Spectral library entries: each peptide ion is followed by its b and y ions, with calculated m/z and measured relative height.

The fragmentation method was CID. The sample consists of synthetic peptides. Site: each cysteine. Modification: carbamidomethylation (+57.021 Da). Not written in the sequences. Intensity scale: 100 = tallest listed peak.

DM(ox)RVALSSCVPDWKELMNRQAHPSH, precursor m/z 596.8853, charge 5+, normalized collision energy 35
170.584 <1> [y3 2+]
183.424 <1> [y5 3+]
226.110 <1> [y6 3+]
239.114 <1> [y4 2+]
243.109 <1> [y2]
259.623 <1> [b4 2+]
274.632 <1> [y5 2+]
278.144 <1> [y7 3+]
316.158 <1> [y8 3+]
340.162 <5> [y3]
395.200 <5> [b7 2+]
416.712 <1> [y7 2+]
419.171 <1> [b3]
440.547 <1> [y11 3+]
483.246 <3> [y12 3+]
518.239 <7> [b4]
518.731 <7> [b9 2+]
539.254 <6> [y9 2+]
554.597 <5> [b14 3+]
568.265 <6> [b10 2+]
583.614 <4> [y14 3+]
589.276 <1> [b5]
595.796 <1> [y10 2+]
597.612 <1> [b15 3+]
616.792 <100> [b11 2+]
635.306 <1> [b16 3+]
660.317 <7> [y11 2+]
674.305 <4> [b12 2+]
676.316 <4> [y6]
717.001 <2> [b18 3+]
724.365 <9> [y12 2+]
767.345 <1> [b13 2+]
789.392 <6> [b7]
798.048 <17> [y20 3+]
811.721 <1> [b20 3+]
817.404 <4> [y13 2+]
821.727 <3> [y21 3+]
831.392 <1> [b14 2+]
832.417 <1> [y7]
835.400 <1> [b21 3+]
854.750 <1> [y22 3+]
876.424 <2> [b8]
895.914 <2> [b15 2+]
913.437 <1> [b23 3+]
923.444 <19> [y15 2+]
942.448 <1> [b24 3+]
946.460 <1> [y8]
952.456 <1> [b16 2+]
972.979 <2> [y16 2+]
1017.976 <1> [b17 2+]
1036.455 <2> [b9]
1052.994 <1> [y17 2+]
1077.501 <1> [y9]
1096.510 <1> [y18 2+]
1135.523 <2> [b10]
1140.026 <1> [y19 2+]
1153.048 <1> [b19 2+]
1190.585 <1> [y10]
1196.568 <1> [y20 2+]
1217.077 <1> [b20 2+]
1232.086 <1> [y21 2+]
1232.576 <1> [b11]
1252.596 <1> [b21 2+]
1281.621 <1> [y22 2+]
1319.627 <1> [y11]
1347.603 <1> [b12]
1369.652 <1> [b23 2+]
1447.722 <1> [y12]

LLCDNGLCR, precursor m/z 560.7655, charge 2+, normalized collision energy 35
175.119 <12> [y1]
227.175 <18> [b2]
253.131 <2> [y4 2+]
335.150 <16> [y2]
387.206 <18> [b3]
447.681 <84> [y7 2+]
448.234 <23> [y3]
502.233 <10> [b4]
504.223 <39> [y8 2+]
505.255 <26> [y4]
616.276 <8> [b5]
619.298 <17> [y5]
673.297 <2> [b6]
734.325 <39> [y6]
786.381 <9> [b7]
894.356 <100> [y7]
946.412 <9> [b8]
1007.440 <2> [y8]

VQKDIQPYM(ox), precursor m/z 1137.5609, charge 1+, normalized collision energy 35
329.117 <3> [y2]
356.229 <1> [b3]
426.169 <15> [y3]
471.256 <6> [b4]
554.228 <15> [y4]
584.340 <10> [b5]
667.312 <8> [y5]
712.399 <100> [b6]
782.339 <1> [y6]
809.452 <3> [b7]
910.434 <17> [y7]
972.515 <34> [b8]
1038.492 <3> [y8]

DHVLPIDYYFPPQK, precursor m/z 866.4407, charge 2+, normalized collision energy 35
253.093 <5> [b2]
275.171 <1> [y2]
352.162 <29> [b3]
372.224 <2> [y3]
465.246 <19> [b4]
469.277 <12> [y4]
477.240 <1> [b8 2+]
529.253 <1> [y8 2+]
558.772 <1> [b9 2+]
562.298 <1> [b5]
585.795 <1> [y9 2+]
616.345 <3> [y5]
632.306 <1> [b10 2+]
634.322 <2> [y10 2+]
675.382 <2> [b6]
680.832 <1> [b11 2+]
690.864 <2> [y11 2+]
729.359 <1> [b12 2+]
740.398 <1> [y12 2+]
779.409 <3> [y6]
790.409 <8> [b7]
793.388 <2> [b13 2+]
808.927 <10> [y13 2+]
942.472 <8> [y7]
953.473 <2> [b8]
1057.499 <5> [y8]
1116.536 <4> [b9]
1170.583 <2> [y9]
1263.604 <18> [b10]
1267.636 <100> [y10]
1360.657 <1> [b11]
1380.720 <32> [y11]
1457.710 <1> [b12]
1479.788 <9> [y12]
1585.769 <3> [b13]

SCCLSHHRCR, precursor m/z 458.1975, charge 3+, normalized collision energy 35
168.078 <1> [y2 2+]
175.119 <2> [y1]
246.129 <1> [y3 2+]
248.070 <5> [b2]
314.658 <5> [y4 2+]
335.150 <1> [y2]
373.141 <1> [b6 2+]
383.188 <3> [y5 2+]
408.101 <3> [b3]
426.704 <12> [y6 2+]
441.671 <4> [b7 2+]
483.246 <15> [y7 2+]
491.251 <1> [y3]
519.721 <1> [b8 2+]
521.185 <1> [b4]
563.261 <100> [y8 2+]
599.737 <2> [b9 2+]
608.217 <2> [b5]
628.310 <1> [y4]
643.277 <6> [y9 2+]
745.276 <1> [b6]

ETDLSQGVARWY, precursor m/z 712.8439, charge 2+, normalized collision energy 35
231.098 <1> [b2]
346.124 <5> [b3]
368.160 <39> [y2]
376.198 <1> [y6 2+]
440.227 <1> [y7 2+]
459.209 <6> [b4]
483.743 <2> [y8 2+]
524.262 <64> [y3]
529.267 <28> [b10 2+]
540.285 <2> [y9 2+]
546.241 <6> [b5]
595.299 <100> [y4]
597.799 <2> [y10 2+]
622.307 <65> [b11 2+]
648.323 <2> [y11 2+]
674.299 <9> [b6]
694.367 <21> [y5]
731.321 <2> [b7]
751.389 <63> [y6]
830.389 <23> [b8]
879.447 <28> [y7]
901.426 <15> [b9]
966.479 <47> [y8]
1057.527 <82> [b10]
1079.563 <5> [y9]
1194.590 <5> [y10]
1243.607 <5> [b11]
1295.638 <1> [y11]

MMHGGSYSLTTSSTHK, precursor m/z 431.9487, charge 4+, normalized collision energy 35
129.078 <1> [y3 3+]
147.113 <7> [y1]
158.089 <1> [y4 3+]
187.099 <2> [y5 3+]
193.113 <1> [y3 2+]
229.088 <6> [b4 2+]
254.464 <1> [y7 3+]
257.599 <1> [b5 2+]
263.088 <1> [b2]
280.145 <5> [y5 2+]
292.159 <4> [y8 3+]
301.115 <1> [b6 2+]
321.170 <4> [y9 3+]
330.669 <9> [y6 2+]
375.524 <3> [y10 3+]
381.193 <17> [y7 2+]
382.646 <4> [b7 2+]
385.219 <3> [y3]
400.147 <4> [b3]
404.535 <4> [y11 3+]
423.542 <88> [y12 3+]
426.162 <19> [b8 2+]
437.735 <3> [y8 2+]
442.549 <1> [y13 3+]
457.169 <1> [b4]
472.251 <13> [y4]
481.251 <34> [y9 2+]
482.704 <8> [b9 2+]
488.236 <7> [y14 3+]
514.190 <30> [b5]
526.894 <8> [b15 3+]
531.916 <100> [y15 3+]
533.228 <6> [b10 2+]
559.283 <14> [y5]
562.783 <5> [y10 2+]
601.222 <3> [b6]
606.299 <2> [y11 2+]
627.268 <3> [b12 2+]
660.331 <11> [y6]
663.320 <6> [y13 2+]
670.784 <1> [b13 2+]
721.308 <1> [b14 2+]
731.850 <1> [y14 2+]
761.379 <5> [y7]
764.285 <2> [b7]
851.317 <2> [b8]
874.463 <1> [y8]
964.402 <1> [b9]

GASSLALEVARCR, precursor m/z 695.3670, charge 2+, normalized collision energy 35
216.098 <5> [b3]
303.130 <12> [b4]
335.150 <45> [y2]
395.703 <5> [y6 2+]
416.214 <5> [b5]
452.245 <22> [y7 2+]
487.251 <11> [b6]
487.764 <43> [y8 2+]
491.251 <11> [y3]
528.296 <7> [b11 2+]
544.306 <34> [y9 2+]
562.288 <26> [y4]
587.822 <100> [y10 2+]
600.335 <14> [b7]
608.311 <11> [b12 2+]
631.338 <54> [y11 2+]
661.356 <89> [y5]
666.856 <18> [y12 2+]
729.378 <18> [b8]
790.399 <29> [y6]
828.446 <12> [b9]
899.483 <10> [b10]
903.483 <21> [y7]
974.520 <14> [y8]
1055.584 <57> [b11]
1087.604 <6> [y9]
1174.636 <9> [y10]
1215.615 <43> [b12]
1261.668 <3> [y11]

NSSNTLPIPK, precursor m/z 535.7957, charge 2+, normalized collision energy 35
202.082 <29> [b2]
244.166 <75> [y2]
284.197 <1> [y5 2+]
289.114 <3> [b3]
357.250 <5> [y3]
391.742 <1> [y7 2+]
403.157 <6> [b4]
435.258 <6> [y8 2+]
454.302 <100> [y4]
478.774 <18> [y9 2+]
504.205 <16> [b5]
567.386 <29> [y5]
617.289 <34> [b6]
668.434 <28> [y6]
714.342 <3> [b7]
782.477 <47> [y7]
827.426 <79> [b8]
869.509 <81> [y8]
924.479 <3> [b9]
956.541 <2> [y9]

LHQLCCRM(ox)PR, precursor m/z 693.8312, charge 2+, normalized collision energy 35
251.150 <100> [b2]
272.172 <38> [y2]
379.209 <66> [b3]
419.207 <19> [y3]
448.188 <9> [y6 2+]
484.731 <6> [b7 2+]
492.293 <30> [b4]
558.249 <37> [b8 2+]
568.760 <66> [y8 2+]
606.775 <8> [b9 2+]
637.289 <33> [y9 2+]
652.324 <65> [b5]
735.339 <17> [y5]
812.354 <14> [b6]
895.370 <4> [y6]
968.455 <71> [b7]
1115.491 <62> [b8]
1212.543 <9> [b9]

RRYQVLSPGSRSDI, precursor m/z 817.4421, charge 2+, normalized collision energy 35
313.210 <1> [b2]
334.161 <1> [y3]
366.188 <1> [y7 2+]
452.262 <1> [b7 2+]
466.246 <1> [y9 2+]
476.273 <1> [b3]
490.262 <1> [y4]
529.299 <1> [b9 2+]
572.815 <1> [b10 2+]
577.294 <1> [y5]
604.331 <1> [b4]
634.315 <1> [y6]
650.865 <2> [b11 2+]
703.400 <7> [b5]
731.368 <3> [y7]
739.392 <2> [y13 2+]
751.895 <100> [b13 2+]
903.516 <1> [b7]
931.484 <1> [y9]
1030.553 <1> [y10]
1144.622 <1> [b10]
1158.611 <1> [y11]
1321.675 <1> [y12]
1477.776 <1> [y13]

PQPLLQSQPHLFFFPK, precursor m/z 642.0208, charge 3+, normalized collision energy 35
226.119 <7> [b2]
244.166 <1> [y2]
323.171 <1> [b3]
343.189 <1> [y5 2+]
391.234 <1> [y3]
436.255 <1> [b4]
468.261 <1> [y7 2+]
516.787 <2> [y8 2+]
538.302 <1> [y4]
549.340 <2> [b5]
563.804 <1> [b10 2+]
580.816 <1> [y9 2+]
620.346 <3> [b11 2+]
624.332 <9> [y10 2+]
677.398 <1> [b6]
685.371 <1> [y5]
688.362 <1> [y11 2+]
693.880 <1> [b12 2+]
744.904 <3> [y12 2+]
764.430 <1> [b7]
767.414 <1> [b13 2+]
798.455 <1> [y6]
801.446 <1> [y13 2+]
840.948 <2> [b14 2+]
849.972 <100> [y14 2+]
889.475 <1> [b15 2+]
892.489 <1> [b8]
935.514 <1> [y7]
1032.567 <3> [y8]
1126.600 <1> [b10]
1160.625 <1> [y9]
1239.684 <1> [b11]
1247.657 <1> [y10]
1375.716 <1> [y11]
1488.800 <1> [y12]

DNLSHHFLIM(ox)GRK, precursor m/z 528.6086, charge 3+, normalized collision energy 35
152.111 <1> [y2 2+]
230.077 <18> [b2]
254.139 <6> [y4 2+]
284.130 <2> [b5 2+]
303.214 <1> [y2]
310.681 <5> [y5 2+]
343.161 <22> [b3]
360.235 <5> [y3]
367.223 <4> [y6 2+]
426.193 <10> [b7 2+]
430.193 <5> [b4]
440.757 <13> [y7 2+]
482.735 <24> [b8 2+]
507.271 <100> [y4]
509.287 <25> [y8 2+]
539.277 <8> [b9 2+]
567.252 <3> [b5]
577.816 <14> [y9 2+]
612.795 <22> [b10 2+]
620.355 <24> [y5]
621.332 <69> [y10 2+]
677.874 <67> [y11 2+]
704.311 <15> [b6]
719.356 <54> [b12 2+]
733.439 <9> [y6]
851.379 <4> [b7]
880.507 <3> [y7]
964.464 <3> [b8]
1017.566 <2> [y8]
1077.548 <1> [b9]
1224.583 <1> [b10]
1241.657 <1> [y10]

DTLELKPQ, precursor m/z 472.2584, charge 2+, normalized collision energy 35
147.076 <1> [y1]
217.082 <18> [b2]
243.158 <9> [y4 2+]
244.129 <23> [y2]
330.166 <12> [b3]
364.221 <75> [y6 2+]
372.224 <53> [y3]
399.224 <1> [b7 2+]
414.745 <3> [y7 2+]
459.209 <35> [b4]
485.308 <95> [y4]
572.293 <37> [b5]
614.351 <100> [y5]
700.388 <10> [b6]
727.435 <50> [y6]
797.440 <1> [b7]
828.483 <1> [y7]